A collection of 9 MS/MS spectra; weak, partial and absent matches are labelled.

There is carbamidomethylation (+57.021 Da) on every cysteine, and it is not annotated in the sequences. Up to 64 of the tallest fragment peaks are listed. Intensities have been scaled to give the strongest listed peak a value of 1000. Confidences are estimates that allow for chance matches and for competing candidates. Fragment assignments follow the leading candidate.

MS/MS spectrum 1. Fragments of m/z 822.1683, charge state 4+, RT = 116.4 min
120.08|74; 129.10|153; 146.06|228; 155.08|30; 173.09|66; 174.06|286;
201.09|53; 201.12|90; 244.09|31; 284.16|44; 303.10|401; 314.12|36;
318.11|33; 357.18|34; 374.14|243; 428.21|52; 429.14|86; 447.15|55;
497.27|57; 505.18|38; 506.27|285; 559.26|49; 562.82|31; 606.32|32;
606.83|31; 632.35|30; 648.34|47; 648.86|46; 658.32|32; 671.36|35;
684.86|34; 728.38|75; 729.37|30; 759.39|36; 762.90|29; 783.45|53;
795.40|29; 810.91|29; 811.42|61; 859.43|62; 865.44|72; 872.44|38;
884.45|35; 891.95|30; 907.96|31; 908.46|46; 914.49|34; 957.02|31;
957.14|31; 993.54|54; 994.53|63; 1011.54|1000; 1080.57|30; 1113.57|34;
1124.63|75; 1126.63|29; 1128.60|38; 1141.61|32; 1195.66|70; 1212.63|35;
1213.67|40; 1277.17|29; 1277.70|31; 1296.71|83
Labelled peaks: y(9) = 1011.54 | b(2) = 303.10 | b(1) = 174.06 | y(9) 2+ = 506.27 | b(3) = 374.14 | a(1) = 146.06 | y(1)-H2O = 129.10 | int(LS) = 201.12 | y(12) = 1296.71 | y(10) = 1124.63 | y(11) = 1195.66 | int(TA) = 173.09 | y(9)-H2O 13C = 994.53 | y(9)-H2O 2+ = 497.27 | int(EAMD) = 447.15 | y(9)-H2O = 993.54 | int(EA) = 201.09 | y(7) = 783.45 | int(DIQA) = 428.21 | y(12) 2+ = 648.86 | b(4) = 505.18 | int(DIQ) = 357.18 | y(8) = 914.49 | int(AMD) = 318.11 | y(10) 2+ = 562.82 | int(TA-H2O) = 155.08
Matches: {"(+42.01)-MEAMDIQAVESKLSDVTVTAIPMSGKNIHK": "fairly high, 90%"}
PTMs: acetylation on the N-terminus
From protein: methylated diphthine methylhydrolase (LOC113492194, A0A7E5VAP7)
Location: 1-30
Species: Trichoplusia ni

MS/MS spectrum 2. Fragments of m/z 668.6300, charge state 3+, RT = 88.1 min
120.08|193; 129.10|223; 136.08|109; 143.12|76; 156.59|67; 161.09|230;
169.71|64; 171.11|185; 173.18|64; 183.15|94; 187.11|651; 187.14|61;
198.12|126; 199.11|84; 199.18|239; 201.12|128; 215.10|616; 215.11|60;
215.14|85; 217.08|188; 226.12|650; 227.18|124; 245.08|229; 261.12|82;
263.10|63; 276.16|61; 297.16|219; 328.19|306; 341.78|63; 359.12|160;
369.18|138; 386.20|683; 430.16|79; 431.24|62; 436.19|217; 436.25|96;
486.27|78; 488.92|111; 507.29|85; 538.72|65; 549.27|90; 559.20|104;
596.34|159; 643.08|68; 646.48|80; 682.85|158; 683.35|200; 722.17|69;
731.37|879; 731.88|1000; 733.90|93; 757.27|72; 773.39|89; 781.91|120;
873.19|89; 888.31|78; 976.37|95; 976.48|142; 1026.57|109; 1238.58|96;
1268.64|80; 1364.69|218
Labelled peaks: y(4) = 386.20 | y(2) = 161.09 | b(2) = 245.08 | a(2) = 217.08 | b(3) = 359.12 | y(6) = 596.34 | y(4)-NH3 = 369.18 | b(5) = 559.20 | b(10) = 976.37 | b(4) = 430.16 | b(9)-NH3 = 888.31 | b(8)-NH3 = 757.27
Matches: {"DENAEAGSMAVDSMPLPQAA": "fairly high, 90%"}
PTMs: none
From protein: Ribosomal protein S5 (LOC113492600, Q4VM05)
Location: 8-27
Species: Trichoplusia ni

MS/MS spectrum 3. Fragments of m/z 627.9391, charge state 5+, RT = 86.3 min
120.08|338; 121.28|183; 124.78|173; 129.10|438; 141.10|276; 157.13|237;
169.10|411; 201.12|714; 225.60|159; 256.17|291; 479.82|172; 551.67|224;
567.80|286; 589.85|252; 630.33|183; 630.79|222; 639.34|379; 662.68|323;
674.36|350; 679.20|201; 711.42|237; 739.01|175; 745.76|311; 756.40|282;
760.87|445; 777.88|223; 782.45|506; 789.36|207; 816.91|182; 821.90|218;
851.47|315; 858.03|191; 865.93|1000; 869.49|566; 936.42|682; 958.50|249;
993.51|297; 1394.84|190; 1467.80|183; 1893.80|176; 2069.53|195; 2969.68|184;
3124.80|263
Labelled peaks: y(15) 2+ = 865.93 | y(2)-NH3 = 201.12 | b(9) = 869.49 | b(8) = 782.45 | y(13) 2+ = 760.87 | y(18) 3+ = 662.68 | b(9)-H2O = 851.47 | y(18) 2+ = 993.51 | int(ALA) = 256.17 | y(21) 3+ = 756.40 | b(7) = 711.42
Matches: {"DAARALLASPALAALPLHDHDTVQANREKA": "low, 60%"}

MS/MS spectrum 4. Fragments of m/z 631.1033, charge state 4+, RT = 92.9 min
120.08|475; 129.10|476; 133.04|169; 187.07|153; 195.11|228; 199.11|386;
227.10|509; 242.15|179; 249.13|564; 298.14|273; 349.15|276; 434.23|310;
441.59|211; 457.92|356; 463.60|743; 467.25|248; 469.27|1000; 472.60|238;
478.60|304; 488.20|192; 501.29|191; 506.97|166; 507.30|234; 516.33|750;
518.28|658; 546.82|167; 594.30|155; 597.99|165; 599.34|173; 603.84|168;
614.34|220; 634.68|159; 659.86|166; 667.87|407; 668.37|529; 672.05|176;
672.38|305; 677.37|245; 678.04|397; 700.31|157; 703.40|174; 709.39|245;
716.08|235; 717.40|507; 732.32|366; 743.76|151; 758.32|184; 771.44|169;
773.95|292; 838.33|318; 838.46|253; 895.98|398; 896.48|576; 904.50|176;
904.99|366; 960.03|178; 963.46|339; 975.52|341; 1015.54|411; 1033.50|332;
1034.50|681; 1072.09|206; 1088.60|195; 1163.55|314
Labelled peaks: b(15) 2+ 13C = 896.48 | y(2) = 249.13 | b(11) 2+ 13C = 668.37 | b(12) 2+ = 717.40 | b(11) 2+ = 667.87 | b(15) 2+ = 895.98 | b(17) 3+ = 678.04 | y(8) = 975.52 | b(12) 3+ = 478.60 | b(13) 2+ = 773.95 | b(14) 2+ = 838.46 | y(9) = 1088.60 | b(16) 2+ = 960.03 | b(10) 2+ = 603.84 | b(9) 2+ = 546.82
Matches: {"DSHKRVQKLNQVLEDKLLQMV": "high, 99%"}
PTMs: none
From protein: Bromodomain-containing protein DDB_G0270170-like isoform X1 (LOC113495553, A0A7E5VPM1)
Location: 72-92
Species: Trichoplusia ni

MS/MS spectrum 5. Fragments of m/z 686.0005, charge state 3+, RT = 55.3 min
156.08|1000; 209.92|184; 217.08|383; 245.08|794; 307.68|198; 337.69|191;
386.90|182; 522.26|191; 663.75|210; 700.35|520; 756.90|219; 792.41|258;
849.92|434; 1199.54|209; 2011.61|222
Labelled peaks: y(1) = 156.08 | b(2) = 245.08 | y(14) 2+ = 700.35 | y(17) 2+ = 849.92 | a(2) = 217.08 | y(16) 2+ = 792.41 | y(15) 2+ = 756.90
Matches: {"DEIDAICKARGSVGGNTGVH": "fairly high, 90%"}
PTMs: only the fixed ones
From protein: Vesicle-fusing ATPase (LOC113502529, A0A7E5WHV4)
Location: 328-347
Species: Trichoplusia ni

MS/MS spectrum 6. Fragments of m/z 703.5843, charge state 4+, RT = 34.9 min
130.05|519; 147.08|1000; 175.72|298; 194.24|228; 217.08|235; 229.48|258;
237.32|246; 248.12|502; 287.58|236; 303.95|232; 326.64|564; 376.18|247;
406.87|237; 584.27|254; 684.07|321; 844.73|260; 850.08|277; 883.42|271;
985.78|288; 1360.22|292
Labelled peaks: y(1) = 147.08 | b(5) 2+ = 326.64 | y(1)-NH3 = 130.05 | y(2) = 248.12 | y(7) = 883.42 | b(10) 2+ = 584.27 | b(6) 2+ = 376.18 | a(2) = 217.08
Matches: {"DEHNRVITDSTDKTTTNNRYTTTQ": "fairly high, 90%"}
PTMs: none
From protein: Titin isoform X1 (LOC113495447, A0A7E5VNR1)
Location: 702-725
Species: Trichoplusia ni

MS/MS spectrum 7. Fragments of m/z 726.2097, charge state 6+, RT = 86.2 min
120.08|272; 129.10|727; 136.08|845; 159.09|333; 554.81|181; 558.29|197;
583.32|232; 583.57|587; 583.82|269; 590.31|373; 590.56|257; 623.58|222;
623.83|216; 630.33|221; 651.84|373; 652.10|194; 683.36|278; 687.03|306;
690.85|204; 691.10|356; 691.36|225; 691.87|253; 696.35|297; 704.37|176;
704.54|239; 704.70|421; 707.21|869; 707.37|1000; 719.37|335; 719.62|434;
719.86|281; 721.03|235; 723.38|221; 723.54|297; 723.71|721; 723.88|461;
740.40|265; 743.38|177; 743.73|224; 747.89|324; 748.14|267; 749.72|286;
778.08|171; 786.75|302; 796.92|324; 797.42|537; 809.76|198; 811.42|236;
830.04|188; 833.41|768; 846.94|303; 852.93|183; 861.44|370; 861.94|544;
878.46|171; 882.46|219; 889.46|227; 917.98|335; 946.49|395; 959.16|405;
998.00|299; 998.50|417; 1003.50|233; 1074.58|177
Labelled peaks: immonium Y = 136.08 | y(6) = 833.41 | y(13) 2+ 13C = 861.94 | y(12) 2+ 13C = 797.42 | y(15) 2+ 13C = 998.50 | y(7) = 946.49 | y(13) 2+ = 861.44 | y(14) 2+ = 917.98 | immonium W = 159.09 | y(12) 2+ = 796.92 | b(17) 3+ = 687.03 | b(19) 3+ = 786.75 | y(15) 2+ = 998.00 | y(5) = 696.35 | y(10) 2+ = 683.36 | immonium F = 120.08 | b(6)-NH3 = 691.36 | prec-NH3 6+ = 723.38 | y(13)-NH3 2+ = 852.93 | y(8) = 1074.58
Matches: {"DTRVVHGHRVCQTREVKWLCLENIYQKLHRPNFY": "fairly high, 90%"}
PTMs: only the fixed ones
From protein: Uncharacterized protein LOC113494602 (LOC113494602, A0A7E5VKU7)
Location: 18-51
Species: Trichoplusia ni

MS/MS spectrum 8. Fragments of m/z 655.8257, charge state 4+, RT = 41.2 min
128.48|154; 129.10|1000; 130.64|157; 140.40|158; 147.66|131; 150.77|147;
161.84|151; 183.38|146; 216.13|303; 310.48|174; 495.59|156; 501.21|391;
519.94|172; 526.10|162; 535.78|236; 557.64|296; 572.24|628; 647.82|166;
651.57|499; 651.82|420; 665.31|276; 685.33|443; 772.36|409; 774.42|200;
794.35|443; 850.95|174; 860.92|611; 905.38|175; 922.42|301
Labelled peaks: y(1)-H2O = 129.10 | b(5) = 572.24 | y(16) 2+ = 860.92 | prec-NH3 4+ = 651.57 | y(7) = 794.35 | b(6) = 685.33 | prec-NH3 4+ 13C = 651.82 | b(7) = 772.36 | b(4) = 501.21 | y(2)-H2O = 216.13 | y(8) = 922.42 | y(6) = 665.31 | b(10) 2+ = 535.78 | y(8)-NH3 = 905.38 | b(14) 3+ = 495.59
Matches: {"DRNDAISKGIGNKDTLQESENTSK": "fairly high, 90%"}
PTMs: none
From protein: Uncharacterized protein LOC113496067 (LOC113496067, A0A7E5VRR3)
Location: 1675-1698
Species: Trichoplusia ni

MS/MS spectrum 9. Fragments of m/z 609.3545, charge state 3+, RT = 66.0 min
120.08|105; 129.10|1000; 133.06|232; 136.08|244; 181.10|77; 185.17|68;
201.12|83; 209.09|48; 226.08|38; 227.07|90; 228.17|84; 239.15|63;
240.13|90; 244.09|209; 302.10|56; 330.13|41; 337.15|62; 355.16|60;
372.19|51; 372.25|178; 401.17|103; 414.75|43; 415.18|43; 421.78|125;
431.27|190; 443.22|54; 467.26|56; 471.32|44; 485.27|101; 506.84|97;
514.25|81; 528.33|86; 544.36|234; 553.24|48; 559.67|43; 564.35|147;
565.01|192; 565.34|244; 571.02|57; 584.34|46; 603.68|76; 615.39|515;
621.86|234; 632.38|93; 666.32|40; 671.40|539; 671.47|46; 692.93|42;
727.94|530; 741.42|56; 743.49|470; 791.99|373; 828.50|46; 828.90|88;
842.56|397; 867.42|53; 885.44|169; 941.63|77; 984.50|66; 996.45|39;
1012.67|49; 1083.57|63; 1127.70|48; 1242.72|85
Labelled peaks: y(13) 2+ = 671.40 | y(14) 2+ = 727.94 | y(6) = 615.39 | y(7) = 743.49 | y(8) = 842.56 | y(15) 2+ = 791.99 | y(5) = 544.36 | y(12) 2+ = 621.86 | b(2) = 244.09 | y(4) = 431.27 | y(7) 2+ = 372.25 | b(8) = 885.44 | y(11) 2+ = 564.35 | y(8) 2+ = 421.78 | int(VDDA) = 401.17 | b(4) = 485.27 | y(10) 2+ = 506.84 | b(2)-NH3 = 227.07 | y(15) 3+ = 528.33 | y(12) = 1242.72 | int(VK) = 228.17 | y(9) = 941.63 | prec-NH3 3+ = 603.68 | b(9) = 984.50 | b(10) = 1083.57 | b(3)-NH3 = 355.16 | y(16) 3+ = 571.02 | int(DDA) = 302.10 | b(4)-H2O = 467.26 | b(8) 2+ = 443.22 | b(8)-H2O = 867.42 | b(3) = 372.19 | y(10) = 1012.67 | y(11) = 1127.70 | b(5) = 584.34 | y(9) 2+ = 471.32 | int(VDD) = 330.13 | b(2)-H2O = 226.08
Matches: {"DQKLVDDAVVKAIGKRA": "high, 99%"}
PTMs: none
From protein: Large ribosomal subunit protein eL6 (LOC113503104, A0A7E5WJ27)
Location: 230-246
Species: Trichoplusia ni

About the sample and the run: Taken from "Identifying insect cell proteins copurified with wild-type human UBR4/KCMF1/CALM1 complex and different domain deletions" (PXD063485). The sample was prepared from Trichoplusia ni. Recorded for this sample: strain: High Five cells; material: purified recombinant human UBR4/KCMF1/CALM1 complex with copurified insect proteins; extract: HisTrap affinity and size-exclusion purification. The digest was prepared with Asp-N. Instrument: Orbitrap Exploris 480; fragmentation: HCD.